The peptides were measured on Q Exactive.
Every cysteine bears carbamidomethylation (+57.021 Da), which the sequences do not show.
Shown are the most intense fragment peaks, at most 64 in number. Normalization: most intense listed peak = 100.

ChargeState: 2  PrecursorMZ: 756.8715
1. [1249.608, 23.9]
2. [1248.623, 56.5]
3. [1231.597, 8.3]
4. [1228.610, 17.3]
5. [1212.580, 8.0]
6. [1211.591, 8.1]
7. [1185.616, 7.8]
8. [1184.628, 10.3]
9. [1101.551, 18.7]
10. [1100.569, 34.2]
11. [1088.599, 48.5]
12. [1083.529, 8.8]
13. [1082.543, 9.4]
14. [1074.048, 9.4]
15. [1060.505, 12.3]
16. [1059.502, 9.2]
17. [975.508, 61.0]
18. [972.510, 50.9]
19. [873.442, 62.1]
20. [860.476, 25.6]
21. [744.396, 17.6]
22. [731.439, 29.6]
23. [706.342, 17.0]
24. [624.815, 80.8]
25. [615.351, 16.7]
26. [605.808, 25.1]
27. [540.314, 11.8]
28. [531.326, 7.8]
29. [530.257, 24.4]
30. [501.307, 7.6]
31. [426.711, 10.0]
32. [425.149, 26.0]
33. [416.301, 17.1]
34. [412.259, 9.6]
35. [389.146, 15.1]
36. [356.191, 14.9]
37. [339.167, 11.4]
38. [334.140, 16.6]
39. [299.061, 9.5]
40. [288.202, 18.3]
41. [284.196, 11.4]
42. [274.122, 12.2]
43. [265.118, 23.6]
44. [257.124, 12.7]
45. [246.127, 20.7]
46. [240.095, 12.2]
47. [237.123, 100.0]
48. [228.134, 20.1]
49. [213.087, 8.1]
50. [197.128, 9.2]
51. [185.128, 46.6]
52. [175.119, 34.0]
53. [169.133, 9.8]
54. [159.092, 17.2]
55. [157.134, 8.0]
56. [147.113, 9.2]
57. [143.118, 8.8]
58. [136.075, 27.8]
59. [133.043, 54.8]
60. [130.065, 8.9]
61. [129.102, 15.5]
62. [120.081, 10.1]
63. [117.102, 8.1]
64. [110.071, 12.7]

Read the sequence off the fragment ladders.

Precursor at m/z 756.8715 and 2+, hence neutral mass 1511.728 Da.

Starting from water plus a proton (19.018), the y series reads from the C-terminus:
y1 175.119: +156.101 = R
y2 288.202: +113.083 = L/I
y3 416.301: +128.099 = K
y4 531.326: +115.025 = D
y6 731.439: +200.113 = a gap that may be L/I + S, or T + V (this step gives no order)
y7 860.476: +129.037 = E
y8 975.508: +115.032 = D
y9 1088.599: +113.091 = L/I
y10 1248.623: +160.024 = C(+57.02)
Mass difference, last y ion to MH+: 264.11 = a gap that may be T + Y (this step gives no order)

Reading the b ions from the N-terminus, with a proton (1.007) as the start:
b2 265.118: +264.111 = a gap that may be T + Y (this step gives no order)
b3 425.149: +160.031 = C(+57.02)

These singly charged ions give only part of the sequence: <gap 264.111>CLDE<gap 200.113>DKLR. I and L are not distinguished.

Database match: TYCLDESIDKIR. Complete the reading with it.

264.111: TY, 264.111 by calculation
200.113: SI, 200.116 by calculation
Peptide mass: 1511.729 Da (calculated).

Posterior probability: 0.99
Peak assignments: imm C(cam) = 133.04, imm Y = 136.08, y1 = 175.12, a2 = 237.12, CL-CO internal = 246.13, b2 = 265.12, CL internal = 274.12, y2 = 288.20, CLD internal = 389.15, y3 = 416.30, b3 = 425.15, y4 = 531.33, y10(2+) = 624.82, y11(2+) = 706.34, y6 = 731.44, y7 = 860.48, y8 = 975.51, y9 = 1088.60, y10-NH3 = 1231.60, y10 = 1248.62, y10 isotope = 1249.61